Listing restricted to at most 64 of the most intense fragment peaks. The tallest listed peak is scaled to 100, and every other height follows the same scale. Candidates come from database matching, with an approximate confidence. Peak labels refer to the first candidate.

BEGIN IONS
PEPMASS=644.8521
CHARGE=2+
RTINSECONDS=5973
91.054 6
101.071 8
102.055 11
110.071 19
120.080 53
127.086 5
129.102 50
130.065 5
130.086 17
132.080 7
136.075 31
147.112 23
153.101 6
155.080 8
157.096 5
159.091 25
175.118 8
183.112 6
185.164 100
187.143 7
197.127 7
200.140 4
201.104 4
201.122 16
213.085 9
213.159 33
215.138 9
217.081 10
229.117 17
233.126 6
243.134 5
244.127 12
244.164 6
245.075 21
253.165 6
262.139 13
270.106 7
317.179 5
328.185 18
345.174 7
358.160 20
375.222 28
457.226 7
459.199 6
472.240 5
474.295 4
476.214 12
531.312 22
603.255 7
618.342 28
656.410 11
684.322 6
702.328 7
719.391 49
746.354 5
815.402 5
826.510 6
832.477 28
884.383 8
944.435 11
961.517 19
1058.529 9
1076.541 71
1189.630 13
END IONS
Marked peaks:
147.112  y1
262.139  y2
375.222  y3
474.295  y4
531.312  y5
618.342  y6
719.391  y7
832.477  y8
961.517  y9
1076.541  y10
1189.630  y11
213.159  b2
328.185  b3
457.226  b4
129.102  y1-H2O
130.086  y1-NH3
244.127  y2-H2O
1058.529  y10-H2O
185.164  a2
157.096  internal-GV
187.143  internal-LT-CO
197.127  internal-LT-H2O
201.122  internal-LD-CO
215.138  internal-LT
217.081  internal-DE-CO
229.117  internal-LD
243.134  internal-EL
245.075  internal-DE
345.174  internal-TSGV
358.160  internal-LDE
102.055  immonium E
Suggested sequence: VLDELTSGVLDK
Probability: 0.99
Mods: none
Formula: C56H97N13O21
Mass error: -2.0 ppm
Explained intensity: 68%
Protein match: VPS24 (MEDL_47859, A0A8S3TP05)
Location: 167-178
Species: Mytilus edulis

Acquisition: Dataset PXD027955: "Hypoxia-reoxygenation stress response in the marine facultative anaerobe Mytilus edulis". This one is from Mytilus edulis. The sample: material: digestive gland mitochondria; extract: phosphoprotein enrichment; treatment: hypoxia-reoxygenation (10 min anoxia, 15 min reoxygenation). Digestion enzyme: trypsin. Instrument used: Q Exactive.